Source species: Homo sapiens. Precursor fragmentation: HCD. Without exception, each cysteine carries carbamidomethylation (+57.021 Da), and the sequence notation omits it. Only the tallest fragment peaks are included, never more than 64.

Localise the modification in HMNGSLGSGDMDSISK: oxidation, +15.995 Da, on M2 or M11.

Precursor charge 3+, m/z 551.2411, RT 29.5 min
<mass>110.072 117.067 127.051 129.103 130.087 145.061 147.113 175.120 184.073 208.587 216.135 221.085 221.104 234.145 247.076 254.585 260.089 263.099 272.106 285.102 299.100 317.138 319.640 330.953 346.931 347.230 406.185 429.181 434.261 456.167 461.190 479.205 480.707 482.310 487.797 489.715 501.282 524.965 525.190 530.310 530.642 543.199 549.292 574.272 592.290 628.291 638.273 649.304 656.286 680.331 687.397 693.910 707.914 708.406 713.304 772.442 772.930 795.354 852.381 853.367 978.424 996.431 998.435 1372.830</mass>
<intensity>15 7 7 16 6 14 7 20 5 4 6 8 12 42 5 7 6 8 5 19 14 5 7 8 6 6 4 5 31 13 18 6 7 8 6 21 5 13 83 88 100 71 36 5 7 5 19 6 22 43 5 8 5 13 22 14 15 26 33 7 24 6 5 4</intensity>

Ion(s) b5 at 543.199, y6 at 680.331 and y8 at 852.381: match for M2, no match for M11. The modified residue is M2: HM(ox)NGSLGSGDMDSISK.

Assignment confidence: 99%
Peak identities: 110.07 imm(H) | 117.07 internal-GS-CO | 127.05 internal-GS-H2O | 129.10 y1-H2O | 130.09 y1-NH3 | 145.06 internal-GS | 147.11 y1 | 216.14 y2-H2O | 221.10 b2-CH4SO | 234.15 y2 | 247.08 internal-DM | 260.09 internal-SGD | 263.10 b5-H2O(2+) | 272.11 b5(2+) | 285.10 b2 | 319.64 b6-H2O(2+) | 347.23 y3 | 429.18 b9(2+) | 434.26 y4 | 456.17 b4 | 479.21 b5-CH4SO | 489.72 y10-H2O(2+) | 525.19 b5-H2O | 543.20 b5 | 549.29 y5 | 592.29 b6-CH4SO | 628.29 a6 | 638.27 b6-H2O | 649.30 b7-CH4SO | 656.29 b6 | 680.33 y6 | 713.30 b7 | 795.35 y7 | 852.38 y8 | 978.42 y10-H2O | 996.43 y10